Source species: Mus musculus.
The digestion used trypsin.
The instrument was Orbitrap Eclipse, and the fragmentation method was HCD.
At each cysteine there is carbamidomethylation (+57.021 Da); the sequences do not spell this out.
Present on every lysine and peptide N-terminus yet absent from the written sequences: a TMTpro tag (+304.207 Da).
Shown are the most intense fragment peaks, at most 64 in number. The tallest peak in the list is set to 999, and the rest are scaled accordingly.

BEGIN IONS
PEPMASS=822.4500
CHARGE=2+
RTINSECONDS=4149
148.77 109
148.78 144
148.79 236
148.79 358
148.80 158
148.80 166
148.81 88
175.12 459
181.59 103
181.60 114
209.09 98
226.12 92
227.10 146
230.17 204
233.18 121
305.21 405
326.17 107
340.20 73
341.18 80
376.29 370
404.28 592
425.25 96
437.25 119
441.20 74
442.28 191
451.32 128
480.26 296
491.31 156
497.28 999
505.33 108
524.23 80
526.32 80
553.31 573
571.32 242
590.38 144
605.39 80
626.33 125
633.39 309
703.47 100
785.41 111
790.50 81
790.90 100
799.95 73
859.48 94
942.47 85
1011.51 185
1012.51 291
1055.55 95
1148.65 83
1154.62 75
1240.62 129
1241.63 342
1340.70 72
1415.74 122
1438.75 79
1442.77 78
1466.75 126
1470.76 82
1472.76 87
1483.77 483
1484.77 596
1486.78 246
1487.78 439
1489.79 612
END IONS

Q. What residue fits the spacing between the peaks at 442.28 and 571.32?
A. The observed gap, 129.04, agrees with the residue mass of threonine (T) with formylation, 129.04.

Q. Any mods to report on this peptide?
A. Yes, namely formylation on T8.

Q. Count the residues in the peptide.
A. The peptide has 12 residues.

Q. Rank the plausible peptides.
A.
- VTQPEVDT[Formyl]PLGR (0.90)

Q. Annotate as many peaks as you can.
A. y1 175.12, y4 442.28, y5 571.32, y7 785.41, y9 1011.51, y11 1240.62, b1 404.28, b2 505.33, b3 633.39, b5 859.48, y4-NH3 425.25, y5-H2O 553.31, a1 376.29, a3 605.39, internal-PEV 326.17, internal-PEVD 441.20, intact tag 305.21

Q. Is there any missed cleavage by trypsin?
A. None present.

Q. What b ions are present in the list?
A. b1, b2, b3 and b5.

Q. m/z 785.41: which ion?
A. The ion y7 gives the peak at m/z 785.41; it corresponds to the last 7 residues (VDTPLGR), charge 1+.